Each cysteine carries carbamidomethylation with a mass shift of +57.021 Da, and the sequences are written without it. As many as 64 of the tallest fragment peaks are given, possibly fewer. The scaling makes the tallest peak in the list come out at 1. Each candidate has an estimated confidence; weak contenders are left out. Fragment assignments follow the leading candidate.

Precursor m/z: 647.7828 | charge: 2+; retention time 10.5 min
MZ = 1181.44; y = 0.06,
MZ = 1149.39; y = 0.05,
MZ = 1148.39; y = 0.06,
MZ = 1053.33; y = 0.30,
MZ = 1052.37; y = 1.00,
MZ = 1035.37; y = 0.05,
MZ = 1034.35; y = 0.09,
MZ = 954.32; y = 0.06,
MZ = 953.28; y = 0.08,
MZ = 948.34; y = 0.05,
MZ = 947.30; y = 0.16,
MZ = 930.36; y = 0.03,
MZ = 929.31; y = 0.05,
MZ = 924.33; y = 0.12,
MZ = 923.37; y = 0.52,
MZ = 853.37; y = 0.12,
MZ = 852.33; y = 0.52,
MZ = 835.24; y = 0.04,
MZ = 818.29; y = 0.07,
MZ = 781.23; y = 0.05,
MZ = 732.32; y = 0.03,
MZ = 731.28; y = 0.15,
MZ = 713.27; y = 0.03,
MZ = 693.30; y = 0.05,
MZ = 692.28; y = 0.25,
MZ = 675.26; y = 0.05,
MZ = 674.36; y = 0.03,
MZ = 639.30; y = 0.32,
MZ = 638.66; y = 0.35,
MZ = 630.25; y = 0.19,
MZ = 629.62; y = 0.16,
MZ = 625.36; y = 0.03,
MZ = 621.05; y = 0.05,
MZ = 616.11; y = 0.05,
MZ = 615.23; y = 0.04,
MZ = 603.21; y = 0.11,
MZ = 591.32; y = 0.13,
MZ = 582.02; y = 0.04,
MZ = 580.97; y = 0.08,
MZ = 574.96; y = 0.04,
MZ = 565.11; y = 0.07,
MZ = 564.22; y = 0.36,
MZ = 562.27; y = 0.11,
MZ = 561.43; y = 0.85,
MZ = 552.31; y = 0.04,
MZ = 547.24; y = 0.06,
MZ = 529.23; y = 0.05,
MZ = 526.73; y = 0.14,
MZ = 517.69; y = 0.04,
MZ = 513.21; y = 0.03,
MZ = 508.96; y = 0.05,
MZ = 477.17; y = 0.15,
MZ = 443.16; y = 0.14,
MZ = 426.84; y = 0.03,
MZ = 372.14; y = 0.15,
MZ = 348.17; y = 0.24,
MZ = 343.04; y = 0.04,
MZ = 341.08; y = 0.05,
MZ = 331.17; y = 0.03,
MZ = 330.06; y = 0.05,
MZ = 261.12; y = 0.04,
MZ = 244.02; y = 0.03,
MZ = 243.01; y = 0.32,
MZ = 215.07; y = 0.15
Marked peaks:
y2 261.12
y3 348.17
y4 477.17
y5 564.22
y6 692.28
y7 852.33
y7++ 426.84
y8 923.37
y9 1052.37
y9++ 526.73
y10 1181.44
y10++ 591.32
b2 243.01
b3 372.14
b4 443.16
b5 603.21
b6 731.28
b7 818.29
b8 947.30
b9 1034.35
b10 1148.39
y3-H2O 330.06
y5-NH3 547.24
y6-H2O 674.36
y6-NH3 675.26
y7-NH3 835.24
b6-H2O 713.27
b8-H2O 929.31
a2 215.07
precursor-H2O++ 638.66
y5 isotope 565.11
y6 isotope 693.30
b6 isotope 732.32
y7 isotope 853.37
y8 isotope 924.33
b8 isotope 948.34
y9 isotope 1053.33
b10 isotope 1149.39
What it could be:
* IEEACQSESNK, probability 99%
Molecular formula: C50H83N15O23S | Calculated monoisotopic mass: 1293.5507 Da | Matched intensity: 71% | Cleavages seen: 10 of 10 | Neutral mass: 1293.551 Da | Termini: one end was not made by the enzyme | Order not fixed by the main ion series: none

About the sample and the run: Sample conditions: run type: standard; material: synthetic tryptic peptide pool. Instrument = Orbitrap Fusion ETD; fragmentation = CID. Low-resolution MS/MS; allow 0.5 m/z on fragment masses. No biological sample was used; the peptides were synthesised.